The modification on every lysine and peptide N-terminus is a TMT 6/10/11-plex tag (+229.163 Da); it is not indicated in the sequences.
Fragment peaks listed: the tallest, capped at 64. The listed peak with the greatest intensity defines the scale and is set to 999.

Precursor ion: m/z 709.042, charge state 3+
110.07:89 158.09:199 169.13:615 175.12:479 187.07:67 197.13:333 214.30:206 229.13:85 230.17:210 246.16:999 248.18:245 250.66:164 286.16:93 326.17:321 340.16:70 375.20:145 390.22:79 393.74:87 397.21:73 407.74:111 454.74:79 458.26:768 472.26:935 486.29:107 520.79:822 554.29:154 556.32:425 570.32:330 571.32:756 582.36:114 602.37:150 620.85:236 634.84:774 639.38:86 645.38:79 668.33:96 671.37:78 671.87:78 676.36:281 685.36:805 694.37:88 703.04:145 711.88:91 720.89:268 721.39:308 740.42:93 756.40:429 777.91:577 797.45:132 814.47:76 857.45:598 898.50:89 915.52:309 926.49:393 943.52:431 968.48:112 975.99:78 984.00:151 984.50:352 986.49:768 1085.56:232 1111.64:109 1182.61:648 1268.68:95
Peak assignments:
y(1)	175.12
y(2)	246.16
y(3)	375.20
y(5)	571.32
y(5) 2+	286.16
y(6)	685.36
y(7)	756.40
y(8)	857.45
y(9)	986.49
y(10)	1085.56
y(11)	1182.61
b(2) 2+	250.66
b(6)	814.47
b(6) 2+	407.74
b(7)	943.52
b(7) 2+	472.26
b(8) 2+	520.79
b(9) 2+	570.32
b(10)	1268.68
b(10) 2+	634.84
b(12) 2+	720.89
b(13) 2+	777.91
y(1)-NH3	158.09
y(2)-NH3	229.13
y(5)-NH3	554.29
y(6)-NH3	668.33
y(9)-H2O	968.48
b(3)-NH3	582.36
b(4)-NH3	639.38
b(5)-NH3	740.42
b(6)-NH3	797.45
b(7)-NH3	926.49
b(11)-H2O 2+	676.36
b(12)-H2O 2+	711.88
a(7)	915.52
parent-H2O 3+	703.04
internal PV-CO	169.13
internal GE	187.07
internal PV	197.13
internal EPV	326.17
internal PVEA	397.21
intact tag	230.17
b(12) 2+ iso1	721.39
Likeliest peptide: NRVGTGEPVETANPVEAR
Match probability: 0.99
PTMs: only the fixed ones | Theoretical neutral mass: 2124.1126 Da | Intensity explained: 80% | Bonds covered: 12 of 17 | Species: Equus caballus | Neutral mass: 2124.104 Da

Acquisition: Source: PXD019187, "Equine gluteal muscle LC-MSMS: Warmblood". Sample: Equus caballus. Sample conditions: strain: Warmblood; material: gluteus medius muscle; mixed groups: myofibrillar myopathy and control horses in one TMT10 set; extract: RIPA buffer protein extract, tryptic peptides. The digesting enzyme was trypsin. Source instrument: Q Exactive HF.